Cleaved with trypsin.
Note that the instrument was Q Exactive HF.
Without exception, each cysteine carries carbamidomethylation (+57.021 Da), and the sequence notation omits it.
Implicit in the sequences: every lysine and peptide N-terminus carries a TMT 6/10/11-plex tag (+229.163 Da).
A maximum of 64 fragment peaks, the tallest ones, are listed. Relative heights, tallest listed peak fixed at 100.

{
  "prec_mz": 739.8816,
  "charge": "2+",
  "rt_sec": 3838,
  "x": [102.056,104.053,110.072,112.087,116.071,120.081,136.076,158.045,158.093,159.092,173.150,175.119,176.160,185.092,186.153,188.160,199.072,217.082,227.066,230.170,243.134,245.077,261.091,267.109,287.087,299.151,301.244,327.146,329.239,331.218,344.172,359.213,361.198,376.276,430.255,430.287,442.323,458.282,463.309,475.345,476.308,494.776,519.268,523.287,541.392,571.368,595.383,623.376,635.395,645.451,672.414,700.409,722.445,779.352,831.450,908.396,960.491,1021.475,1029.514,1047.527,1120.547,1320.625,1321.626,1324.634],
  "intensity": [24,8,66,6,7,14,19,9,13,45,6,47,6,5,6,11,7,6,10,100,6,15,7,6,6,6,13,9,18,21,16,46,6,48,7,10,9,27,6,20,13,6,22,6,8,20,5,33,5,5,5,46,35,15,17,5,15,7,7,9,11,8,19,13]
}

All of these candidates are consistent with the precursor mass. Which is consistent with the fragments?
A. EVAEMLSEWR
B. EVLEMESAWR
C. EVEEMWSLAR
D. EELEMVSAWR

(B)
Matched b and y ions per candidate: 6 for A, 14 for B, 5 for C and 7 for D.

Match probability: 0.99
Ion assignments: 102.056 Imm-E; 104.053 Imm-M; 112.087 Imm-R-17; 158.093 y1-17; 159.092 Imm-W; 175.119 y1; 230.170 cleaved tag; 331.218 a1; 344.172 y2-17; 359.213 b1; 361.198 y2; 430.287 a2; 458.282 b2; 519.268 y4; 571.368 b3; 672.414 a4; 700.409 b4; 779.352 y6; 831.450 b5; 908.396 y7; 960.491 b6; 1021.475 y8; 1029.514 b7-18; 1047.527 b7; 1120.547 y9